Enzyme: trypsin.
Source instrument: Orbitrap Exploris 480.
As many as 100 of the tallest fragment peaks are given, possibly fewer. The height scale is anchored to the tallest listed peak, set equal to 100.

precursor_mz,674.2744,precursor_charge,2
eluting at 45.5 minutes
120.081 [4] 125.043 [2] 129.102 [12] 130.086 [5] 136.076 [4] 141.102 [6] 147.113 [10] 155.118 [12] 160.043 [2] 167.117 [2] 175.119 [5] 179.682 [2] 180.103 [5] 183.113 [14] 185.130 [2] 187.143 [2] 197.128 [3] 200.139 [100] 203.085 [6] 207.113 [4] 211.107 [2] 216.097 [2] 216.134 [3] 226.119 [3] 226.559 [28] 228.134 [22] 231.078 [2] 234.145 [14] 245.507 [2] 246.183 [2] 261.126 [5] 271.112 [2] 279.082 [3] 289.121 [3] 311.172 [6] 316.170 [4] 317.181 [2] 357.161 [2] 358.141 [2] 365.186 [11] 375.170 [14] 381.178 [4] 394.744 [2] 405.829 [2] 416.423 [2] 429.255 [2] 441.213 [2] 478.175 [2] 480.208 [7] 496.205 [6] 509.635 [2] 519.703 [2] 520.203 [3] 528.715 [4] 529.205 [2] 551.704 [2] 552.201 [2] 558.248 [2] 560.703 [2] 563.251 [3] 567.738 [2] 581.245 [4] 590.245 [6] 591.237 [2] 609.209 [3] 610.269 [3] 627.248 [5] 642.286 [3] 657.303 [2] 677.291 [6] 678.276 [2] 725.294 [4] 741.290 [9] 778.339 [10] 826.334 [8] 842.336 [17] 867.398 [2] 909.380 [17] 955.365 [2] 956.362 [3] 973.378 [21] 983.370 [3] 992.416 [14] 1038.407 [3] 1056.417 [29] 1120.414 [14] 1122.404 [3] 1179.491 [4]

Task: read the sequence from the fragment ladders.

The uncharged mass of the precursor at m/z 674.2744 (2+) is 1346.534 Da.

y ladder, read from the C-terminal end, beginning with water plus a proton (19.018):
y1 147.113: +128.095 = K
y2 234.145: +87.032 = S
y3 365.186: +131.041 = M
y4 480.208: +115.022 = D
y5 627.248: +147.040 = M(+15.99)
y6 741.290: +114.042 = N
y7 842.336: +101.046 = T
y8 973.378: +131.042 = M
y9 1120.414: +147.036 = M(+15.99)
From the last y ion to the whole peptide (MH+): 227.13 = possibly A + R, or L/I + N, or Q + V

Reading from the N-terminal end, the b series starts at a proton (1.007):
b2 228.134: +227.127 = possibly A + R, or L/I + N, or Q + V
b3 375.170: +147.036 = M(+15.99)
b? 983.370: +608.200 = a stretch that the mass alone does not identify
From the last b ion up to MH+ less water: 346.16 = a stretch that the mass alone does not identify

Partial sequence: (227.127 Da)M[Oxidation]MTNM[Oxidation]DMSK.

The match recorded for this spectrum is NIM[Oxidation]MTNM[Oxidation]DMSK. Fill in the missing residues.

Gap 227.127 -> NI (227.127)
The peptide's calculated mass is 1346.534 Da.

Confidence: 90%
Alternative assignments: NIM[Oxidation]MTNMDM[Oxidation]SK (prob. 10%)
Peak annotations, assuming the first: 147.113 [y1+]; 234.145 [y2+]; 365.186 [y3+]; 480.208 [y4+]; 627.248 [y5+]; 741.290 [y6+]; 842.336 [y7+]; 973.378 [y8+]; 1120.414 [y9+]; 228.134 [b2+]; 375.170 [b3+]; 983.370 [b8+]; 129.102 [y1-H2O+]; 130.086 [y1-NH3+]; 216.134 [y2-H2O+]; 563.251 [y5-CH4SO+]; 677.291 [y6-CH4SO+]; 778.339 [y7-CH4SO+]; 909.380 [y8-CH4SO+]; 955.365 [y8-H2O+]; 1056.417 [y9-CH4SO+]; 551.704 [y9-H2O++]; 552.201 [y9-NH3++]; 211.107 [b2-NH3+]; 311.172 [b3-CH4SO+]; 357.161 [b3-H2O+]; 358.141 [b3-NH3+]; 657.303 [b6-CH4SO+]; 200.139 [a2+]; 216.097 [internal TN]; 261.126 [internal IM[Oxidation]]; 279.082 [internal M[Oxidation]M]